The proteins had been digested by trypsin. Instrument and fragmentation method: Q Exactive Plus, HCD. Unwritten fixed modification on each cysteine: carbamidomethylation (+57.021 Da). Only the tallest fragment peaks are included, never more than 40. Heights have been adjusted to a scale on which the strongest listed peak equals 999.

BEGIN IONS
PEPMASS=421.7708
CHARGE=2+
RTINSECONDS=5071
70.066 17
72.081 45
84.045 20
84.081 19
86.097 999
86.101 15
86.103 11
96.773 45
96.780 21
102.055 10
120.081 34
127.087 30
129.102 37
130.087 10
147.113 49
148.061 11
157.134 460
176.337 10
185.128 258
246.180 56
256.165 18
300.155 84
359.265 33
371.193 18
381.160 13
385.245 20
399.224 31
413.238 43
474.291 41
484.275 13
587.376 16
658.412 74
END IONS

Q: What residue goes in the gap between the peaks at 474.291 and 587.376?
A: A gap of 113.085 fits leucine or isoleucine (L/I), residue mass 113.084.

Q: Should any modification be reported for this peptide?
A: No.

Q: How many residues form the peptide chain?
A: It contains 8 residues.

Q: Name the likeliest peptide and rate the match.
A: LAALDLVK (prob. 99%)

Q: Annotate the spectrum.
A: 72.08 [immonium V] | 84.08 [immonium K-NH3] | 86.10 [immonium L/I] | 129.10 [y1-H2O] | 130.09 [y1-NH3] | 147.11 [y1] | 157.13 [a2] | 185.13 [b2] | 246.18 [y2] | 256.17 [b3] | 300.16 [internal ALD] | 359.27 [y3] | 371.19 [internal AALD] | 413.24 [internal ALDL] | 474.29 [y4] | 484.28 [b5] | 587.38 [y5] | 658.41 [y6]